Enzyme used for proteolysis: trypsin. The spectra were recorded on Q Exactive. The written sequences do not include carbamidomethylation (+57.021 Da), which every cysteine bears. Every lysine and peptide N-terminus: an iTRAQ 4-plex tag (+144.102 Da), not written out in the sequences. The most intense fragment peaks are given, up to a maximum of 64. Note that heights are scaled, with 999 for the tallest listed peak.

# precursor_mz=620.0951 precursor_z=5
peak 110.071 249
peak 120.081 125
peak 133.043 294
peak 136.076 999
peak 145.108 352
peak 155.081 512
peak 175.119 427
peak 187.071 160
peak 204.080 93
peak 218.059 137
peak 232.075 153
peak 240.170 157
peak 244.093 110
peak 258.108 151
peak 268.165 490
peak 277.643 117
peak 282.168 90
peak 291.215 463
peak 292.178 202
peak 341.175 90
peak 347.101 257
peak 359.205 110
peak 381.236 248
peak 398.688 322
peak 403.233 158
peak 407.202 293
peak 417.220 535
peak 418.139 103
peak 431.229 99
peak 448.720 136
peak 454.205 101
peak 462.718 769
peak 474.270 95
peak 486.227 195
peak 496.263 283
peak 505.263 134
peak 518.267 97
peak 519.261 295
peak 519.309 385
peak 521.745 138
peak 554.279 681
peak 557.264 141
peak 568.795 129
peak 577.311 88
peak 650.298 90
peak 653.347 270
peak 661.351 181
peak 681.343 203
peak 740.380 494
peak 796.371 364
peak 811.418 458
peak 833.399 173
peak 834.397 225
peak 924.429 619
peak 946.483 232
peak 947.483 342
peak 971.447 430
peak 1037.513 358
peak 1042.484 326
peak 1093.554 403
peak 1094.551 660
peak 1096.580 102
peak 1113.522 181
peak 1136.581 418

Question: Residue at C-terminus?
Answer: Arginine, R.

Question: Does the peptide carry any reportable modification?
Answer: Yes, it is modified: deamidation on N3.

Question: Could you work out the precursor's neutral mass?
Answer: M = (m/z − 1.00728) × 5 = 3095.439 Da.

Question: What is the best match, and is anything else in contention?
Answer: HVN(+0.98)GQDQIVPGLYACGEAACASVHGANR (firm, 98%)

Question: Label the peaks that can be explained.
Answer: imm H = 110.07, imm C(cam) = 133.04, imm Y = 136.08, tag ion = 145.11, internal PG = 155.08, y1 = 175.12, internal GE = 187.07, internal AC-CO = 204.08, internal CG = 218.06, internal AC = 232.08, internal QD = 244.09, internal GEA = 258.11, internal PGL = 268.17, y5++ = 277.64, b1 = 282.17, b5++ = 341.18, internal CGE = 347.10, b2 = 381.24, b6++ = 398.69, y4 = 417.22, internal ACGE = 418.14, internal PGLY = 431.23, b7-NH3++ = 454.21, b7++ = 462.72, y9++ = 486.23, b3 = 496.26, b8++ = 519.26, y10++ = 521.75, y5 = 554.28, y11++ = 557.26, b9++ = 568.80, y13++ = 650.30, y6 = 653.35, b5 = 681.34, y7 = 740.38, b6 = 796.37, y8 = 811.42, b7 = 924.43, y9 = 971.45, b8 = 1037.51, y10 = 1042.48, y11 = 1113.52, b9 = 1136.58

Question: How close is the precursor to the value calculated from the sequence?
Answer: The deviation from the calculated m/z of 620.0957 is -1.0 ppm.

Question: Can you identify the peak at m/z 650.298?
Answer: m/z 650.298 is labelled y13++, which refers to the last 13 residues (GEAACASVHGANR), charge 2+.

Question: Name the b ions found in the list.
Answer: b1, b2, b3, b5, b6, b7, b8 and b9.

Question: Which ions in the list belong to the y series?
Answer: y1, y4, y5, y6, y7, y8, y9, y10, y11 and y13.